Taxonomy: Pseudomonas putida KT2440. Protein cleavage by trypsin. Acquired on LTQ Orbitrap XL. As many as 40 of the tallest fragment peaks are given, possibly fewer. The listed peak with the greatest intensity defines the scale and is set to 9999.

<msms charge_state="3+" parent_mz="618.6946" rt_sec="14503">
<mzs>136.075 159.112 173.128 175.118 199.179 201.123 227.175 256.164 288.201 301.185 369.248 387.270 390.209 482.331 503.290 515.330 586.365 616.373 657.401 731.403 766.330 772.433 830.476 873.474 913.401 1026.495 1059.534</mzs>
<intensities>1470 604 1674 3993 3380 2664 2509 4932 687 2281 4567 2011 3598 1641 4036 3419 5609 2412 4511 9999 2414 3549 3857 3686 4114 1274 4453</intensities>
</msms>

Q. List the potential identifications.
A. AAILLLSLGETDAAQVLR
Chance of being right: 0.99

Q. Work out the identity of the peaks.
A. y1 at 175.118, y2 at 288.201, y3 at 387.270, y4 at 515.330, y5 at 586.365, y6 at 657.401, y7 at 772.433, y8 at 873.474, y10 at 1059.534, b3 at 256.164, b4 at 369.248, b5 at 482.331, internal LS-CO at 173.128, internal IL-CO at 199.179, internal LS at 201.123, internal IL at 227.175

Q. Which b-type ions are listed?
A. b3, b4 and b5.